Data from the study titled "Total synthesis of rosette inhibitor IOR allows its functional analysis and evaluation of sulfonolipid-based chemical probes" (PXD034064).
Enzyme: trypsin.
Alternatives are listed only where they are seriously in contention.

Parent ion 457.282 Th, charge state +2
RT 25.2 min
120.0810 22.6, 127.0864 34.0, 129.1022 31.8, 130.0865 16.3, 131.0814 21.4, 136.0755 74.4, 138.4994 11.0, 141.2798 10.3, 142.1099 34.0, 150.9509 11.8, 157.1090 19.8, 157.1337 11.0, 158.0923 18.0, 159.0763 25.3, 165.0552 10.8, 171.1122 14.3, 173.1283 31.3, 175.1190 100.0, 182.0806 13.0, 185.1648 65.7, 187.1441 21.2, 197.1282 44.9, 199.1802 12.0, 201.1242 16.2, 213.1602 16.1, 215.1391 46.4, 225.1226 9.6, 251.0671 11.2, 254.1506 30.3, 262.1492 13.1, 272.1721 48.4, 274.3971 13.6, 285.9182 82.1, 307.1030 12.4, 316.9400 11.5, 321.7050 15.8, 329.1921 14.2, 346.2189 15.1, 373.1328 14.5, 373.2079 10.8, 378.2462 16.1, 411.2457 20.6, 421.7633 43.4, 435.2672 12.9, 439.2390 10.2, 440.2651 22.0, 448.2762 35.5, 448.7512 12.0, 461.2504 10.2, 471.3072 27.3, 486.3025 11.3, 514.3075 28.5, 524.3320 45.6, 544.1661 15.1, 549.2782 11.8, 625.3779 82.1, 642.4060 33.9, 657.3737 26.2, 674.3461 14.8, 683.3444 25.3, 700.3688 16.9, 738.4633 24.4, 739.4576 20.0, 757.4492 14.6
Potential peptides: {"ASLTIRPR": "strong"}
Mods: none; Chemical formula: C39H72N14O11; Bonds covered: 5 of 7; Source protein: Rho1 GTPase (PTSG_06685, F2UFQ0); Location: 178-185; Observed mass: 912.549 Da; Residues whose order the peaks leave open: L3-T4, I5-R6
Peaks accounted for:
m/z 131.08: a2
m/z 157.11: y1-18
m/z 158.09: y1-17
m/z 159.08: b2
m/z 175.12: y1
m/z 254.15: b3-18
m/z 272.17: y2
m/z 321.71: b6^2
m/z 373.21: b4
m/z 378.25: y6^2
m/z 411.25: y3-17
m/z 421.76: y7^2
m/z 448.28: p-18^2
m/z 524.33: y4-17
m/z 738.46: y6-17